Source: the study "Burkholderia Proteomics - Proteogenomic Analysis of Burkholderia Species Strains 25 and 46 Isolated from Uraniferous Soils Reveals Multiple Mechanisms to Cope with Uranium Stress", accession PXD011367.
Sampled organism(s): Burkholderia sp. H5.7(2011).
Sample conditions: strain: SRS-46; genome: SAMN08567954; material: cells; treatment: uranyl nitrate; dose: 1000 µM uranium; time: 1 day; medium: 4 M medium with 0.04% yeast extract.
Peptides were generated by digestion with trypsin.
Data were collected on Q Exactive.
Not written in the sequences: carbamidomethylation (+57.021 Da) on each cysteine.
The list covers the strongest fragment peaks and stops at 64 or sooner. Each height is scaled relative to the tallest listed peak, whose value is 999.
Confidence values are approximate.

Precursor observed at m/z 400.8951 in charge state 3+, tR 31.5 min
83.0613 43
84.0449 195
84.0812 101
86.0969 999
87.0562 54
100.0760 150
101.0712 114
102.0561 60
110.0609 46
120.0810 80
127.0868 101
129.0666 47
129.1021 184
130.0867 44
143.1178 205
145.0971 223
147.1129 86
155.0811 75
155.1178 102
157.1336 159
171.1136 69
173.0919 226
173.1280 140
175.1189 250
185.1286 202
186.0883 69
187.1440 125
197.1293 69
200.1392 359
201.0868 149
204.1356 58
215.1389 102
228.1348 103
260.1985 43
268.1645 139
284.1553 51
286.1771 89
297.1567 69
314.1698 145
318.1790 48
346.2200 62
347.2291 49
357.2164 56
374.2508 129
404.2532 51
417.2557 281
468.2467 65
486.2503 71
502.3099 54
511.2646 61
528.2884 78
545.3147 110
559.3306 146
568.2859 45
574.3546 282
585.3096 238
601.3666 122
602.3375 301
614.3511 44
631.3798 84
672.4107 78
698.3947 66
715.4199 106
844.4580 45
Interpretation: ATLAELGQAK(carb)R
Assignment confidence: probable
Modifications: carbamylation on K10 | Explained intensity: 63% | Cleavages seen: 9 of 10 | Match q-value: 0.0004 | Order not shown by the fragments: A1-T2
Fragment annotation: E-H2O immonium = 84.0449, L/I immonium = 86.0969, Q immonium = 101.0712, E immonium = 102.0561, internal LG-CO = 143.1178, a2 = 145.0971, b2-H2O = 155.0811, internal LA-CO = 157.1336, internal LG = 171.1136, b2 = 173.0919, y1 = 175.1189, internal LA = 185.1286, internal GQ = 186.0883, internal TL-CO = 187.1440, internal TL-H2O = 197.1293, internal AE = 201.0868, internal TL = 215.1389, b3-H2O = 268.1645, b3 = 286.1771, internal LAE = 314.1698, y2 = 346.2200, b4 = 357.2164, y3 = 417.2557, b5-H2O = 468.2467, b5 = 486.2503, y4-NH3 = 528.2884, y4 = 545.3147, y5-NH3 = 585.3096, y5 = 602.3375, y6-NH3 = 698.3947, y6 = 715.4199, y7 = 844.4580